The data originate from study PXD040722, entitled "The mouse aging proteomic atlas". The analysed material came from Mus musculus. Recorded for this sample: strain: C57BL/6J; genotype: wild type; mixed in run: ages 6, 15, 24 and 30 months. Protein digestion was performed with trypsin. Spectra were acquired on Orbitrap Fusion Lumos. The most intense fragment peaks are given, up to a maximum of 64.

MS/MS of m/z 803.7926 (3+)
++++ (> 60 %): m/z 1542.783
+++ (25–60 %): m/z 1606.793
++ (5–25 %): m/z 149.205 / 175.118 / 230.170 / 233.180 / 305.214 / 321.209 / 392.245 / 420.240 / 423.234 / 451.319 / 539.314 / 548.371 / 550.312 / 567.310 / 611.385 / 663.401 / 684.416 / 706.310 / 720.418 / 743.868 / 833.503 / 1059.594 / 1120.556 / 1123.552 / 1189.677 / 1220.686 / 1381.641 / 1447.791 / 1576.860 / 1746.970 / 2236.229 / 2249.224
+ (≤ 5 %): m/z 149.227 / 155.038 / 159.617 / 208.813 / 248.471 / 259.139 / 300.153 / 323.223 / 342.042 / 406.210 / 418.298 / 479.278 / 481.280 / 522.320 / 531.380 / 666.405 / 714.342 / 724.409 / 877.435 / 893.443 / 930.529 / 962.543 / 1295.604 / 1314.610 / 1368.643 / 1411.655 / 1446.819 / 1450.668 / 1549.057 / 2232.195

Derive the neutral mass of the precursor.
It is 2408.356 Da, since (m/z − 1.00728) × 3 gives that value.

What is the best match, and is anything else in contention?
(+304.21)-SSAIGIENIQEVQEK(+304.21)R
Confidence in the match: very high, 99%
Other contenders: none found

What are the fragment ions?
175.118 (y1), 305.214 (intact tag), 392.245 (b1), 479.278 (b2), 522.320 (a3), 550.312 (b3), 663.401 (b4), 720.418 (b5), 724.409 (y9^2), 833.503 (b6), 930.529 (y13^2), 962.543 (b7), 1189.677 (b9), 1220.686 (y7), 1576.860 (y10), 1746.970 (y12)

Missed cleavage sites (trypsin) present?
1 found, after K15.

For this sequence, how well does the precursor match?
With a calculated m/z of 803.7913, the error comes to +1.6 ppm.

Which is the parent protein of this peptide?
Rap1 GTPase-activating protein 1 (Rap1gap, A2ALS5), residues 498 to 513.

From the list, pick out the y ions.
y1, y7, y9, y10, y12 and y13.